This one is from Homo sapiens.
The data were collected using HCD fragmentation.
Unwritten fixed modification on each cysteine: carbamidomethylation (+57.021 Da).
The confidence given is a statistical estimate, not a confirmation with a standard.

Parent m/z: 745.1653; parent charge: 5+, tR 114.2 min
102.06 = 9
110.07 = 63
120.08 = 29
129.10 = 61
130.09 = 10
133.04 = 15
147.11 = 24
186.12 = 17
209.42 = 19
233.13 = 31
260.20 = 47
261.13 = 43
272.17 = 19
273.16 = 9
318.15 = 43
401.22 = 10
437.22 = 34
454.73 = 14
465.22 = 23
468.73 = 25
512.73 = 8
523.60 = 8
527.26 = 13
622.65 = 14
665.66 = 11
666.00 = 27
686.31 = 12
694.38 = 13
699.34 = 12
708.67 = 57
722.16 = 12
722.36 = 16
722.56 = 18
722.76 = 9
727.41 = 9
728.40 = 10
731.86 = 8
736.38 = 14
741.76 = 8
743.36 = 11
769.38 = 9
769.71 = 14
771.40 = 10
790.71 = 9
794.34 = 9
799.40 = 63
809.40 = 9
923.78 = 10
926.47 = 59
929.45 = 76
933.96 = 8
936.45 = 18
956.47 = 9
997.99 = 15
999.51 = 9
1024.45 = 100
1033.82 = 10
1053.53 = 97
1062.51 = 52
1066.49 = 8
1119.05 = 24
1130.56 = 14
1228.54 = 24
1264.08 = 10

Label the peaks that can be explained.
147.11 y1, 260.20 y2, 694.38 y6, 809.40 y7, 956.47 y8, 1053.53 y9, 527.26 y9^2, 743.36 y13^2, 929.45 y25^3, 722.16 y32^5, 686.31 b6, 799.40 b7, 936.45 b8, 468.73 b8^2, 736.38 b13^2, 523.60 b14^3, 622.65 b17^3, 997.99 b18^2, 665.66 b18^3, 1062.51 b19^2, 708.67 b19^3, 1119.05 b20^2, 1033.82 b28^3, 129.10 y1-H2O, 130.09 y1-NH3, 771.40 a7, 741.76 precursor-NH3^5, 186.12 int GK, 273.16 int SGK, 102.06 imm(E), 110.07 imm(H), 120.08 imm(F), 133.04 imm(C(cam)), 722.36 y32^5+i, 722.56 y32^5+2i, 722.76 y32^5+3i

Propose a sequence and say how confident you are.
DSRPETLHPGRPQPPAEEELCSGKPFDAFTDLK
Probability correct: 99%
Runners-up: none found